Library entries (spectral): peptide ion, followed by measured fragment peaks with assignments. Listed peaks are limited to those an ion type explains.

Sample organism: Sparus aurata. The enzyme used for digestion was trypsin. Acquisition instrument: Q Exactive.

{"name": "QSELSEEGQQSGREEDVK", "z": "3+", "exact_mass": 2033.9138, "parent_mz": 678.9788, "MZ": [147.112,173.127,186.086,188.102,189.086,198.086,199.070,201.122,216.097,217.081,246.180,327.128,328.111,345.138,346.122,361.206,440.213,490.249,616.792,672.310,672.971,681.311,736.832,745.832,780.344,780.841,789.351,845.891,846.393,886.366,886.868,901.412,910.417,919.443,953.930,1047.502,1048.503,1232.576], "h": [53,6,7,10,9,18,18,11,16,13,100,16,20,11,6,6,9,7,30,7,62,23,7,22,6,10,88,19,30,55,68,7,17,10,12,6,6,6], "ion": ["y1","internal-LS-CO","internal-GQ","a2","internal-SE-CO","b2-H2O","b2-NH3","internal-LS","b2","internal-SE","y2","b3-H2O","b3-NH3","b3","internal-SEE","y3","b4-H2O","y4","y11^2","y12-H2O^2","prec-H2O^3","y12^2","y13-H2O^2","y13^2","y14-H2O^2","y14-NH3^2","y14^2","y15^2","y15^2 13C","b16-H2O^2","b16-NH3^2","y16-H2O^2","y16^2","y8","y17^2","y9","y9 13C","y11"]}
ID confidence: confident

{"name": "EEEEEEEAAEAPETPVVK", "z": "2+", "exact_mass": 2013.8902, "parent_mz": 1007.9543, "MZ": [147.111,197.127,201.086,241.080,259.090,370.122,388.132,442.299,499.164,543.348,623.335,646.214,769.439,840.478,969.518,1040.552,1111.594,1240.633,1369.671], "h": [16,13,17,83,99,58,48,95,51,34,18,27,100,55,51,82,58,38,23], "ion": ["y1","internal-PV","internal-EA","b2-H2O","b2","b3-H2O","b3","y4","b4-H2O","y5","internal-PETPVV","b5","y7","y8","y9","y10","y11","y12","y13"]}
ID confidence: confident

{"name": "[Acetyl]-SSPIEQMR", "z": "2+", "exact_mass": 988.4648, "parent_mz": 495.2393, "MZ": [70.065,84.045,86.097,101.071,102.055,104.053,112.087,157.096,158.092,175.118,183.148,185.091,199.070,211.143,306.158,387.200,434.215,563.257,676.340,773.391], "h": [39,7,100,5,5,4,2,4,5,17,17,4,6,6,3,16,6,21,13,9], "ion": ["imm(P)","imm(E-H2O)","imm(L/I)","imm(Q)","a1","imm(M)","imm(R-NH3)","internal-SP-CO","y1-NH3","y1","internal-PI-CO","internal-SP","b2-H2O","internal-PI","y2","y6^2","y3","y4","y5","y6"]}
ID confidence: confident

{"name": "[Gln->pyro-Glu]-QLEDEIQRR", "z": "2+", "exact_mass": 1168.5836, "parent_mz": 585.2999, "MZ": [84.045,86.097,101.071,102.055,112.087,158.092,175.118,197.128,217.081,225.122,227.065,245.076,286.684,314.192,342.200,351.204,354.164,408.718,442.250,469.191,555.333,576.294,576.787,598.232,684.375,798.411,799.402,995.473], "h": [20,39,19,36,19,5,47,32,8,17,5,24,22,9,7,100,9,34,32,18,20,7,9,9,9,6,15,8], "ion": ["a1","imm(L/I)","imm(Q)","imm(E)","imm(R-NH3)","y1-NH3","y1","a2","internal-ED-CO","b2","internal-ED-H2O","internal-ED","y4^2","y2-NH3","y5-H2O^2","y5^2","b3","y6^2","y3-NH3","b4","y4-NH3","prec-H2O^2","prec-NH3^2","b5","y5-NH3","y6-H2O","y6-NH3","b8"]}
ID confidence: confident

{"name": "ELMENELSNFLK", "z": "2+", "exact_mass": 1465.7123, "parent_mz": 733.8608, "MZ": [102.055,104.053,120.080,129.102,130.086,147.112,173.128,201.123,202.081,215.138,216.097,225.122,226.081,233.094,243.133,244.091,260.196,261.089,315.164,349.148,356.162,357.177,374.172,375.132,407.263,521.307,608.337,721.421,728.285,850.459,964.506,1075.535,1076.528,1093.547,1224.588], "h": [24,79,73,50,22,39,6,13,6,100,28,14,8,13,53,12,19,26,7,8,18,7,7,6,12,13,34,30,8,21,37,10,11,34,20], "ion": ["a1","imm(M)","imm(F)","y1-H2O","y1-NH3","y1","internal-LS-CO","internal-LS","internal-SN","a2","internal-EN-CO","b2-H2O","internal-EN-H2O","internal-ME-CO","b2","internal-EN","y2","internal-ME","internal-LSN","internal-SNF","b3-H2O","internal-NEL","b3","internal-MEN","y3","y4","y5","y6","b6-H2O","y7","y8","y9-H2O","y9-NH3","y9","y10"]}
ID confidence: confident